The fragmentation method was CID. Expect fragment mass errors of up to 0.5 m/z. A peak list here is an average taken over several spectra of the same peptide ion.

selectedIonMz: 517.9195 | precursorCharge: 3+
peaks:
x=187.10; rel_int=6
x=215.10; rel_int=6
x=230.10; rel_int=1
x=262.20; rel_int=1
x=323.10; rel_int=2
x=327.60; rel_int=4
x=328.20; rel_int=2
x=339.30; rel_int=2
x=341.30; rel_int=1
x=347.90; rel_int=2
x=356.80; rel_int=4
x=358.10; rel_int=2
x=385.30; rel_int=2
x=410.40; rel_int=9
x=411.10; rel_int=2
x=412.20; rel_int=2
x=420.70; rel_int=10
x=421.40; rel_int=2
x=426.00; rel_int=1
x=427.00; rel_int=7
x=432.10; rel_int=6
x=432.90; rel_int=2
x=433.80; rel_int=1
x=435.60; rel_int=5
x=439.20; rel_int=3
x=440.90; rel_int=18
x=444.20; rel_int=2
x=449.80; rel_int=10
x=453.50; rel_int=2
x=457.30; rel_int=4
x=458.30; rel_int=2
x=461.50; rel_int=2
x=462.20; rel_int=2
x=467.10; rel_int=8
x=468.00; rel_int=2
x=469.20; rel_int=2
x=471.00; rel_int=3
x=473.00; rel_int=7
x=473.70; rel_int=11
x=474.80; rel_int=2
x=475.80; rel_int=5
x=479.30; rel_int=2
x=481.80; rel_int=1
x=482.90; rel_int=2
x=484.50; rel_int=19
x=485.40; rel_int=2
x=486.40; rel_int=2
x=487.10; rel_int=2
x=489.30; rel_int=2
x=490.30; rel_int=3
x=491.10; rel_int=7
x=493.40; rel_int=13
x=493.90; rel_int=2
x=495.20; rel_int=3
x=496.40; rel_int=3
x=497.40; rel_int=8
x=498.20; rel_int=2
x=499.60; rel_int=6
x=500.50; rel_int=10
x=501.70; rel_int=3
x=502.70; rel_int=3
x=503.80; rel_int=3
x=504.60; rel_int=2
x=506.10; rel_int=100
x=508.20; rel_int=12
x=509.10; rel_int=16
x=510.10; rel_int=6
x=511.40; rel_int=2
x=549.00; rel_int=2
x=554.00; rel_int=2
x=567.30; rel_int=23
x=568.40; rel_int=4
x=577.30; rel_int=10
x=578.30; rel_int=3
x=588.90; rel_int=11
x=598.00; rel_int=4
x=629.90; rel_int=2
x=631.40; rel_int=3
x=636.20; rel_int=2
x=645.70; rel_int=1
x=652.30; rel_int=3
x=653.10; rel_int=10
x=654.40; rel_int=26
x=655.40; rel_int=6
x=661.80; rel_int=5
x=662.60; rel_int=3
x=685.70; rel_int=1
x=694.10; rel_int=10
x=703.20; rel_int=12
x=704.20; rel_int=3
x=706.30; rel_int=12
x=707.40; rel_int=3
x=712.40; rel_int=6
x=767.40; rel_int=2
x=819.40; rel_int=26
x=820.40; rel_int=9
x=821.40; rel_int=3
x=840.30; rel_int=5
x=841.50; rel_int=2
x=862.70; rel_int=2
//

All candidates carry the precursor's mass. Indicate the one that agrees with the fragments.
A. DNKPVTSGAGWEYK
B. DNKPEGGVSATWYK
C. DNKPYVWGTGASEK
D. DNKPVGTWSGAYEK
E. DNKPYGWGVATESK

The answer is DNKPVGTWSGAYEK, option D.

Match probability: 0.99
Labelled peaks: {"y3": 439.20, "y5": 567.30, "y6": 654.40, "y7": 840.30, "y7^2": 420.70, "b7": 712.40, "b8^2": 449.80, "b9^2": 493.40, "b13^2": 703.20, "y11-H2O^2": 588.90, "b8-H2O^2": 440.90, "b9-H2O^2": 484.50, "y5 iso1": 568.40, "y6 iso1": 655.40}